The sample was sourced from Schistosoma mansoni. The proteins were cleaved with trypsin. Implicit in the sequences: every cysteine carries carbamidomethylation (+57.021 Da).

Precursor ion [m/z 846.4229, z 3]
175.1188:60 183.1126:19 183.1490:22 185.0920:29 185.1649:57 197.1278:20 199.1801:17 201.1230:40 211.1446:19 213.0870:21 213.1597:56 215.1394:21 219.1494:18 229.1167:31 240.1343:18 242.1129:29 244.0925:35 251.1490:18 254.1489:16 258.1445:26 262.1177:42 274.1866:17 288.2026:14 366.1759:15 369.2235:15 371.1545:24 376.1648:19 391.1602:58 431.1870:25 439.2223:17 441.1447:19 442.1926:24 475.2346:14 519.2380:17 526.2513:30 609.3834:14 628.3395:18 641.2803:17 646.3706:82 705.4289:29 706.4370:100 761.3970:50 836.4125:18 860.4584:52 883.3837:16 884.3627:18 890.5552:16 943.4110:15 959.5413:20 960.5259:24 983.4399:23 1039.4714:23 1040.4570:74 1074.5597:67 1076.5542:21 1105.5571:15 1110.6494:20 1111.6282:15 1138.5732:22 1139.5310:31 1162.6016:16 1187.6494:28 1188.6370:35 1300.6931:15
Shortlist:
* VIISAPSADAPMFVVGVNENSYEK | 60%
* another sequence or form | 40%
Ion assignments: 185.1649 = a_2, 213.1597 = b_2, 526.2513 = y_4, 258.1445 = y_2-18, 442.1926 = y_7(2+), 1039.4714 = y_9, 376.1648 = y_6-18(2+), 439.2223 = y_3, 883.3837 = y_7